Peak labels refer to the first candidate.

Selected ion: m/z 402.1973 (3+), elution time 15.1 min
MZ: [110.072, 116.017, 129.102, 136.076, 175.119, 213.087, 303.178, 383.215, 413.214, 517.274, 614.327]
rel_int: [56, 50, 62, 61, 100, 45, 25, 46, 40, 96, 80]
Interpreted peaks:
* 175.12 = y1+ +R
* 303.18 = y2+ +Q
* 517.27 = y4+ +DV
* 614.33 = y5+ +P
* 213.09 = int. PD
Candidates, best first:
1. KSQC[+57.0215]SPDVQR (good)
Modifications: carbamidomethylation on C4
Calculated monoisotopic mass: 1203.5666 Da
Precursor mass error: +2.9 ppm
Backbone bonds with an ion: 4 of 9
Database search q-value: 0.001
Protein match: Catalase (CAT, F7D854)
Residues: 458-467
Taxon: Equus caballus
Neutral mass: 1203.570 Da
Order taken from the database: K1-S5, D7-V8

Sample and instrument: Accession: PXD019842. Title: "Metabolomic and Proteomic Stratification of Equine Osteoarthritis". The specimen is from Equus caballus. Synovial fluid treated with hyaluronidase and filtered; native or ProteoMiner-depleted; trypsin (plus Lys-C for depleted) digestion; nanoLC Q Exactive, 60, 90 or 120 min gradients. The sample: material: synovial fluid; extract: native (no depletion). Enzyme used for proteolysis: trypsin. The measurements were made on Q Exactive.